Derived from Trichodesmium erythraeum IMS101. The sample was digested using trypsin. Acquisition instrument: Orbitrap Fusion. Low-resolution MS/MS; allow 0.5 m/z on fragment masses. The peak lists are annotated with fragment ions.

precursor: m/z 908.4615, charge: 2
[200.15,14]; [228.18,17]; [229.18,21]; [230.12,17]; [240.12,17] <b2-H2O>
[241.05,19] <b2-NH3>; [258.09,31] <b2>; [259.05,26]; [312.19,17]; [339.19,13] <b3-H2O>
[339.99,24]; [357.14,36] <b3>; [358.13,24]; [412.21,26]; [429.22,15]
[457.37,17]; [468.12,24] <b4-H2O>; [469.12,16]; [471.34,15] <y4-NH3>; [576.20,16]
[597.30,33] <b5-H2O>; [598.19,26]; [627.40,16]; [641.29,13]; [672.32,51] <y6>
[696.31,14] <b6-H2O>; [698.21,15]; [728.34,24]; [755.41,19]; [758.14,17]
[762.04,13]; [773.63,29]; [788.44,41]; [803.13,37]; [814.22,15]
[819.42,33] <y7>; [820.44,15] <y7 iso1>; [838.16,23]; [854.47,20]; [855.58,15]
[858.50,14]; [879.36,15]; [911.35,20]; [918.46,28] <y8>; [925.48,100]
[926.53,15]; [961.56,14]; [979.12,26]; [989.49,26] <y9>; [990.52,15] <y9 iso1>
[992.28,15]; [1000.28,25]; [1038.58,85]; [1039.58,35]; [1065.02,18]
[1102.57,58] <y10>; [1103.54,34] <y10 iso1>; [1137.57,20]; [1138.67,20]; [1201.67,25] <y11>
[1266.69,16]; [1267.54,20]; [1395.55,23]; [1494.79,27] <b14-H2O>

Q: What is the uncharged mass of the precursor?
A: That works out to 1814.908 Da: (m/z − 1.00728) × 2.

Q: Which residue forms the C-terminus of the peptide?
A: R, that is, arginine.

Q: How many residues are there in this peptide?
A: 16 residues.

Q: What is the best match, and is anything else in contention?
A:
#1 QEVEEVLAVM(+15.99)PSIAER [confident, 99%]

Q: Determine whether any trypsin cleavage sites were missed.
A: Count: 0.